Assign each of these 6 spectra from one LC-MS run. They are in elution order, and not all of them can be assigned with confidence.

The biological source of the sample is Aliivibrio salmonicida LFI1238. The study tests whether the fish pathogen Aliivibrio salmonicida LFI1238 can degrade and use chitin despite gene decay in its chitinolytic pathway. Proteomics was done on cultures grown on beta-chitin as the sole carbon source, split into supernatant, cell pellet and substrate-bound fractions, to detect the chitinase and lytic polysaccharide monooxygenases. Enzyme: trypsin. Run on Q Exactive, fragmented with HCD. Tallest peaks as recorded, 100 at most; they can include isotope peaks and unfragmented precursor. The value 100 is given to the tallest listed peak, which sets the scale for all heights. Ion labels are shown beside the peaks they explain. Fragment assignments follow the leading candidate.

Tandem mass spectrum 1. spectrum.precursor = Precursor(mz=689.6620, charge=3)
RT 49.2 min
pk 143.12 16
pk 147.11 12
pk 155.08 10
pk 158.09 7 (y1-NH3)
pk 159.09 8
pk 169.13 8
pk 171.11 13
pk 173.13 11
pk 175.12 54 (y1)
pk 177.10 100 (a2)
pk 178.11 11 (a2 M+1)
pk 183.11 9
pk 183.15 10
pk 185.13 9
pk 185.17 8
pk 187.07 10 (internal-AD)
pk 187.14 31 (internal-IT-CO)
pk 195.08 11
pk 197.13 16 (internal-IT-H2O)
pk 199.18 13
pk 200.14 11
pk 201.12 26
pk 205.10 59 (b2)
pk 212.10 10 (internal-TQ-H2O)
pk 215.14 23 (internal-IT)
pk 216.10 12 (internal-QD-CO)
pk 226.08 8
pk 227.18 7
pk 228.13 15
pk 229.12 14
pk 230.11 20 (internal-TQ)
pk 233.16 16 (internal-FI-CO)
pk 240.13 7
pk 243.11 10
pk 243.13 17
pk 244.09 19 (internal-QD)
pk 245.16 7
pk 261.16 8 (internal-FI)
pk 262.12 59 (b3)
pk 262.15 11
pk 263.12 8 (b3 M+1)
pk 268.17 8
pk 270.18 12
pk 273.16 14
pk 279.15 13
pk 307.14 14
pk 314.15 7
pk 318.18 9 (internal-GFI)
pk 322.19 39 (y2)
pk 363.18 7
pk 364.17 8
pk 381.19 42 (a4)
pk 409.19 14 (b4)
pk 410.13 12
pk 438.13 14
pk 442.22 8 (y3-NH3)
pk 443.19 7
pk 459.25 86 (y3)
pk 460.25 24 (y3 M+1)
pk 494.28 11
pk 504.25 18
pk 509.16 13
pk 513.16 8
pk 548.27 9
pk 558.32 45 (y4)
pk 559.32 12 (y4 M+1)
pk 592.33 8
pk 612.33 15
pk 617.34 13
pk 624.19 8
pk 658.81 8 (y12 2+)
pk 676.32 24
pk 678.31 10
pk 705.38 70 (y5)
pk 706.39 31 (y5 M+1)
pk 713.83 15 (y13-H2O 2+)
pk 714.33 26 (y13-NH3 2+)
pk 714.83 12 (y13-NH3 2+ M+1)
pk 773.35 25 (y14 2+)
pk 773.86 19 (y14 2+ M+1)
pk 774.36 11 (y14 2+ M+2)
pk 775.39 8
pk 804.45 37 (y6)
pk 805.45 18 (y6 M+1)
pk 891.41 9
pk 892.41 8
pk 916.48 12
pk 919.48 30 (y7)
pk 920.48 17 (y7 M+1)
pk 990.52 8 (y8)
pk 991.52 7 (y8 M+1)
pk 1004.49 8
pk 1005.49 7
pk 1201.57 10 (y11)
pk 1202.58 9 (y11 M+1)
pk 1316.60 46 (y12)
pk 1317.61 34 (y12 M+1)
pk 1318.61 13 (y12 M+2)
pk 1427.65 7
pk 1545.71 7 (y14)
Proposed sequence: GFGFITQDN(-nh3)GGADVFVHFR 0.70; else something unlisted 0.30

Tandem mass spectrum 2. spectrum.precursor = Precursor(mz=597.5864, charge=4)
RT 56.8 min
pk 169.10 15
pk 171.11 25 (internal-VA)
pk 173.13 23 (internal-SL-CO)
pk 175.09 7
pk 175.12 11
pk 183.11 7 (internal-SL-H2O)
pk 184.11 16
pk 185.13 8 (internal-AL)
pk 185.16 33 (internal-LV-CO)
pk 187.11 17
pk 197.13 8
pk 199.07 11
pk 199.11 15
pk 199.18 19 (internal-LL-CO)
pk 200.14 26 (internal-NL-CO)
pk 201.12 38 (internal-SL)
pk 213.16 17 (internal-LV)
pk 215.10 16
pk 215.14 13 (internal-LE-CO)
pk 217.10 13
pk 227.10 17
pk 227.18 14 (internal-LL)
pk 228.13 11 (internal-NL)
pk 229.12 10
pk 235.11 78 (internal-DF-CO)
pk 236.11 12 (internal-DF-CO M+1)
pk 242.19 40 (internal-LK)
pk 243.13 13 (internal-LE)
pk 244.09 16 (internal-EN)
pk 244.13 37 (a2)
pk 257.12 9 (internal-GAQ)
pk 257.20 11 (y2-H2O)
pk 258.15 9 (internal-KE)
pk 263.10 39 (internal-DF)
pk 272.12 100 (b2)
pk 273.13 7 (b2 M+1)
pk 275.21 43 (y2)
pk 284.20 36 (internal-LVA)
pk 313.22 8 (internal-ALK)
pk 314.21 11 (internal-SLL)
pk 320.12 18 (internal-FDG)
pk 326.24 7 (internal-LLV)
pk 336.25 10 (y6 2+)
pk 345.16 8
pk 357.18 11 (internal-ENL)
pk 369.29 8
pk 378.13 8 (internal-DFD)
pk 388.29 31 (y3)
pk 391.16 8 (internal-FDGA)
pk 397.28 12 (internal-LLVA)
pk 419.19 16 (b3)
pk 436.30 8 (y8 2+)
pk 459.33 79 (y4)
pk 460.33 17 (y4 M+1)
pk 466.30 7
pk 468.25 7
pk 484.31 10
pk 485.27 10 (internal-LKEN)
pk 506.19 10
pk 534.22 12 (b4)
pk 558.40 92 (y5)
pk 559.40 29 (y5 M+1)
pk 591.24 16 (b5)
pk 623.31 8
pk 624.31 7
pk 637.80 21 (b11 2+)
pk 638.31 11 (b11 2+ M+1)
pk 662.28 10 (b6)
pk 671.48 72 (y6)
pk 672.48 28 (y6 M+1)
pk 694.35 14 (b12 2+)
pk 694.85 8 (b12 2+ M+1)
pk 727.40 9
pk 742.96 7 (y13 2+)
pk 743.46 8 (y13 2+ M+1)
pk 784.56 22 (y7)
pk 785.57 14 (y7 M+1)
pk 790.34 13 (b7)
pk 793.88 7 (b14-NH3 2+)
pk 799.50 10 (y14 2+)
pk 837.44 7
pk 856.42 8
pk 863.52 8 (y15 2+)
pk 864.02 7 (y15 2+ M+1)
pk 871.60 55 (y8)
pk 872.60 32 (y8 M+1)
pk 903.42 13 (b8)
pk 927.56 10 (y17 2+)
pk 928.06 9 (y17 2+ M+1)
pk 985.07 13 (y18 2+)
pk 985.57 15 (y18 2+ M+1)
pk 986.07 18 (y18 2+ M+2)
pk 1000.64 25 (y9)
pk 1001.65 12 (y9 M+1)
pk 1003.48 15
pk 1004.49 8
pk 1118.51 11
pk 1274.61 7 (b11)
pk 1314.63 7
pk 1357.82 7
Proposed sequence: (cam)-VDFDGAQLKENLESLLVALKK 0.60; else VD(cam)FDGAQLKENLESLLVALKK 0.05; else something unlisted 0.35
These differ only in where the modification sits.

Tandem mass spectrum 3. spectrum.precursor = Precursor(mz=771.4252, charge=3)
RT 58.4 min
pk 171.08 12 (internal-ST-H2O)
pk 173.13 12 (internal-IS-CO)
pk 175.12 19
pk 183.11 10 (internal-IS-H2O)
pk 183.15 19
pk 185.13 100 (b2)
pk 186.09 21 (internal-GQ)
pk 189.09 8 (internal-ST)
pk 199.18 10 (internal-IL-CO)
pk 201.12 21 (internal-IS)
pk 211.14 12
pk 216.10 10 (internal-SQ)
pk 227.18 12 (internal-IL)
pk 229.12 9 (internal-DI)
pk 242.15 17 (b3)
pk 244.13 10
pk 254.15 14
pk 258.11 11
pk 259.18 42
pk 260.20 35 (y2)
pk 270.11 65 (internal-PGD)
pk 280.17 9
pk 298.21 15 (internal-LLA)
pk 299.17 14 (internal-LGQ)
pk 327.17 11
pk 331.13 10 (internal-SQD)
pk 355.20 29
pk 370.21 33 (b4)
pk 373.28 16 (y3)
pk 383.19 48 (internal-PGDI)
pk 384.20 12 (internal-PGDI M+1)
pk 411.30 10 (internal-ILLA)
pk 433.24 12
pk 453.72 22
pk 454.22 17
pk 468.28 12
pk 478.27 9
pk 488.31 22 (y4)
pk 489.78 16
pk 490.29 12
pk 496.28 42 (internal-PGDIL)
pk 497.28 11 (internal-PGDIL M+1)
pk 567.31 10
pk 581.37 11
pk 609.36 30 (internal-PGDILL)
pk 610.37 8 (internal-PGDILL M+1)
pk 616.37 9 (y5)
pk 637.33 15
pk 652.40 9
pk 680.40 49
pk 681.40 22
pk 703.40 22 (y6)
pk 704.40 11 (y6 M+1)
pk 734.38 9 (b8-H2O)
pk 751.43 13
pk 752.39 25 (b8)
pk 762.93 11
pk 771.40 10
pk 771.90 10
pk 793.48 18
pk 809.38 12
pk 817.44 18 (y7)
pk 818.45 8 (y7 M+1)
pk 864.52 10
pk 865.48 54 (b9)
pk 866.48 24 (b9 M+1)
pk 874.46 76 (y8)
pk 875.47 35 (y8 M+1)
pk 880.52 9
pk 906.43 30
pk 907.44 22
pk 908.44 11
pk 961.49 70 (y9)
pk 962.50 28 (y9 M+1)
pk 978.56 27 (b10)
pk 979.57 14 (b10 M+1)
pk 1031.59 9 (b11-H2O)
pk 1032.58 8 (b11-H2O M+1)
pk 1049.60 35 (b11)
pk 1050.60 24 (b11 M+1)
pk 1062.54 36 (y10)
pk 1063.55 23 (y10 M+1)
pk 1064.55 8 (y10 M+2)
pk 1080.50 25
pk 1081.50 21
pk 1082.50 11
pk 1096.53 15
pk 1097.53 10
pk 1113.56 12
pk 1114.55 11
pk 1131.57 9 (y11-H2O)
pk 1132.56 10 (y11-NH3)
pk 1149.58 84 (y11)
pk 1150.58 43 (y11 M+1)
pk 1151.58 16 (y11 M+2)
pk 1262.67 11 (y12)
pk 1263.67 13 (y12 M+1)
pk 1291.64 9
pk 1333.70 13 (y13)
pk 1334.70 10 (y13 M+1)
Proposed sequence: ALGQPGDILLAISTSGNSQDILK selected as M+1 0.99
Chemical formula: C100H171N27O35
Explained intensity: 68%
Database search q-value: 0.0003

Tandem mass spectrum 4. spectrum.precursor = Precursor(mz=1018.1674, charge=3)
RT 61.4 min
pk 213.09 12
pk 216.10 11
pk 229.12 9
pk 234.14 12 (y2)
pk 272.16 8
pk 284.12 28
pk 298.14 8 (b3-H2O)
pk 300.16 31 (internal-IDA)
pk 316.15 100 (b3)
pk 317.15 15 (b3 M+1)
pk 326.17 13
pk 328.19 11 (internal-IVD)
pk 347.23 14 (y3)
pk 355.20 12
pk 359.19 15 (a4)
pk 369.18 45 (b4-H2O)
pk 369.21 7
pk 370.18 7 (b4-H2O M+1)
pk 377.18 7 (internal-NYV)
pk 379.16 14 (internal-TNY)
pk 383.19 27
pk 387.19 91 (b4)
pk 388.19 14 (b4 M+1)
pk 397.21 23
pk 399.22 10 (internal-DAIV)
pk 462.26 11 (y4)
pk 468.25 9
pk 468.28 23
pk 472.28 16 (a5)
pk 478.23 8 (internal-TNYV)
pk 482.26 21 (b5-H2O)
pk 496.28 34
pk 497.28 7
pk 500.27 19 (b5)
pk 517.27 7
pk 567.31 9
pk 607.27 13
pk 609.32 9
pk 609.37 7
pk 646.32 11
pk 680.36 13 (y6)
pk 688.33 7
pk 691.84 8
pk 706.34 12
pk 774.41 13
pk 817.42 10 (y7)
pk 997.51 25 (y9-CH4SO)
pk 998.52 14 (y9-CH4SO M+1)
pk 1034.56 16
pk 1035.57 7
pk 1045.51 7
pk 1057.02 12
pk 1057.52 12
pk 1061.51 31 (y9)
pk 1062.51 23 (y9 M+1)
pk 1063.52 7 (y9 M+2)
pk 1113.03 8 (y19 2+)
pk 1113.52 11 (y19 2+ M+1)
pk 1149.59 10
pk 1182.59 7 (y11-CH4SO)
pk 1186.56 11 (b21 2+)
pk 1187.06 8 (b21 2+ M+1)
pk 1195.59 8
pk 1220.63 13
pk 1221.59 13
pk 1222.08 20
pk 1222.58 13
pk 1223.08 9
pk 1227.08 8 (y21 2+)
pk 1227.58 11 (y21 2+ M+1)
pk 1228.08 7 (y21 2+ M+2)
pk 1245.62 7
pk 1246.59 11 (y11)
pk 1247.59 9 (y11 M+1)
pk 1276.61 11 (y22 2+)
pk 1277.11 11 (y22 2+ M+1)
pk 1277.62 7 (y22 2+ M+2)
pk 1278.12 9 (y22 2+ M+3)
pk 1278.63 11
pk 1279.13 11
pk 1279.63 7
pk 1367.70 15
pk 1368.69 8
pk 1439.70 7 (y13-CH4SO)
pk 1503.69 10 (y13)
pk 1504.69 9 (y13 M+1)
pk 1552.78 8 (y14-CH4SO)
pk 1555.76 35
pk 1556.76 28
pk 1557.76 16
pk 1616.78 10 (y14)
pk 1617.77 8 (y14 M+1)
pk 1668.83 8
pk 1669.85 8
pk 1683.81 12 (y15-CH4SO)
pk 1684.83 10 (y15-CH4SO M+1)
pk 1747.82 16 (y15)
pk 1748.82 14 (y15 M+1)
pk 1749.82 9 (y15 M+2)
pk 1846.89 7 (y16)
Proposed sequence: SIDAIVDITNYVMLEQGQPM(ox)HAFDLSK selected as M+1 0.99
Chemical formula: C134H211N33O44S2
Explained intensity: 58%
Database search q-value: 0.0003

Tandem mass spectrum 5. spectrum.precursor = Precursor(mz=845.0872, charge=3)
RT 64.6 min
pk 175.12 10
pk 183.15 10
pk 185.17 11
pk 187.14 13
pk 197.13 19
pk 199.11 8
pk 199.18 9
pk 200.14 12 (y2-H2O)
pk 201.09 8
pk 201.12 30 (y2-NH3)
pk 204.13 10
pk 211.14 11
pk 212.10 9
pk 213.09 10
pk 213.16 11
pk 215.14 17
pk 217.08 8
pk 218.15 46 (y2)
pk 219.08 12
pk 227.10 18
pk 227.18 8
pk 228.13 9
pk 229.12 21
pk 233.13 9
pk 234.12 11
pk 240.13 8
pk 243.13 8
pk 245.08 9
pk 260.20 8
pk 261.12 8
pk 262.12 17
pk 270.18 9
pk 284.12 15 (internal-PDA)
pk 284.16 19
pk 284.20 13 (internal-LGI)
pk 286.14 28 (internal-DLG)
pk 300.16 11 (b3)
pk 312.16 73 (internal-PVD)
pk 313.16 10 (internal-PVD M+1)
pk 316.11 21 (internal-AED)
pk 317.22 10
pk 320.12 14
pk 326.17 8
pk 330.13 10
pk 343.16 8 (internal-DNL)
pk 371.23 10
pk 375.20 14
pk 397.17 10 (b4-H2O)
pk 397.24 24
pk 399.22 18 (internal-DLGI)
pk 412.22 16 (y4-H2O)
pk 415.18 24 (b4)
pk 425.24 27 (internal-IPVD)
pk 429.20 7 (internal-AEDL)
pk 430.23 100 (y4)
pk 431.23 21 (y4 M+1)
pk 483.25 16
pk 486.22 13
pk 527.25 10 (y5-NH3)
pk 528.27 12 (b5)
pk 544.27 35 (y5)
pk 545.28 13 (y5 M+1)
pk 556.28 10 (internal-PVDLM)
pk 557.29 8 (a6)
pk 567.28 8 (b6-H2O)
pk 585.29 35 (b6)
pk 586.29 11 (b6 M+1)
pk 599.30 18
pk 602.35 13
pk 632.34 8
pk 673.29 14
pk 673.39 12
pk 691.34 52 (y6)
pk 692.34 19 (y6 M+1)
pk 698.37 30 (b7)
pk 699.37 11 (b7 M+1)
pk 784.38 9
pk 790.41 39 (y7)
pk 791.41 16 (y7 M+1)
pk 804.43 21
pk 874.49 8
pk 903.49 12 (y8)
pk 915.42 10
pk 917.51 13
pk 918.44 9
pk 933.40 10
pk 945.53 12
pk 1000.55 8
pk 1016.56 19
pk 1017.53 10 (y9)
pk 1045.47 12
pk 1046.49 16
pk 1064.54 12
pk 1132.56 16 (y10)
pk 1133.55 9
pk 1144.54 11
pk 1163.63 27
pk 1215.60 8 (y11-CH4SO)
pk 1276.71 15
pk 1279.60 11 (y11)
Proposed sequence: VAEDLGIPVDLMM(ox)DNLVFNPDAK selected as M+1 0.95
Chemical formula: C111H178N26O37S2
Explained intensity: 54%
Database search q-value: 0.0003

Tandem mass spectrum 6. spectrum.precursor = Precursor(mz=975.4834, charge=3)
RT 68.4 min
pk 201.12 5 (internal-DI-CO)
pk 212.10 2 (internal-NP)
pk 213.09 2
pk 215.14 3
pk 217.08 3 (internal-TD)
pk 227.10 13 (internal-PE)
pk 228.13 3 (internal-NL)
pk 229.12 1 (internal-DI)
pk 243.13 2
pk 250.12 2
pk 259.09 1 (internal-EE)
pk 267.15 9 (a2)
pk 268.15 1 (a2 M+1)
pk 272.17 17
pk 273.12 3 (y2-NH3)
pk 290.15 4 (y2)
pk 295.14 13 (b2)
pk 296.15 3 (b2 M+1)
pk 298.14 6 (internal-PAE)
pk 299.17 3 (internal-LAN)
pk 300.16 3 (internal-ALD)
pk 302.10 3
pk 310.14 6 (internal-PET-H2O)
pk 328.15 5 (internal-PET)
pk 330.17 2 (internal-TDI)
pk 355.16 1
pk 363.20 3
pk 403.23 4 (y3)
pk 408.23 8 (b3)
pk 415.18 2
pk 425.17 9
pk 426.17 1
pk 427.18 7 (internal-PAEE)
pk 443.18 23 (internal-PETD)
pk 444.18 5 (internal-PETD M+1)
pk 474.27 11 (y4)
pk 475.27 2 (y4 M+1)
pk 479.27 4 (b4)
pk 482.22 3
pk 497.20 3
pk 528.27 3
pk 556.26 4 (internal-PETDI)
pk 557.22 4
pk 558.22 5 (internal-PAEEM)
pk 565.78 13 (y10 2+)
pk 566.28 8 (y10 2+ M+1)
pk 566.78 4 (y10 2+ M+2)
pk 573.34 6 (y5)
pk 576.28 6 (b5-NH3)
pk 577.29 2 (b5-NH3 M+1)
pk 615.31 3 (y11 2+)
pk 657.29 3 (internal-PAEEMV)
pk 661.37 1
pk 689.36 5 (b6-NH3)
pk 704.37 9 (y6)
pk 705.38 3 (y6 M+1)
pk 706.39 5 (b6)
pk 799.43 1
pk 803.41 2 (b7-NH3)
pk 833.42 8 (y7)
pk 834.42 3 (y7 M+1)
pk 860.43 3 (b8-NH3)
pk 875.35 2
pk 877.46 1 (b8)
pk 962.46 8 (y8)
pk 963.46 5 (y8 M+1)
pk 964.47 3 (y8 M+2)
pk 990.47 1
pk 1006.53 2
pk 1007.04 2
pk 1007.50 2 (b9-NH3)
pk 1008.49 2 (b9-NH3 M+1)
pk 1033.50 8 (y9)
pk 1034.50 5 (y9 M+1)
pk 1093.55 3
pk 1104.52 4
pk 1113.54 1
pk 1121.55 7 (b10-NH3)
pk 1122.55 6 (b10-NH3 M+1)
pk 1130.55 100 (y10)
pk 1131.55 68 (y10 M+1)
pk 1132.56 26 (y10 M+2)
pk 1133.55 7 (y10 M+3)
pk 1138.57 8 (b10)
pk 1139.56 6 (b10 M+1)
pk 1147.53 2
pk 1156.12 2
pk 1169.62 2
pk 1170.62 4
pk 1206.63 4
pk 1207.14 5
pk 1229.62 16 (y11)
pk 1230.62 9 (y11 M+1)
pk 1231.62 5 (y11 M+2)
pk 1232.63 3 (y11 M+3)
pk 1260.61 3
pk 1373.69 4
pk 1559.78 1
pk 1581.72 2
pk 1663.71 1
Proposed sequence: FFLANLNGFNPETDIVPAEEMVALDR selected as M+2 0.95
Chemical formula: C132H200N32O41S
Explained intensity: 84%
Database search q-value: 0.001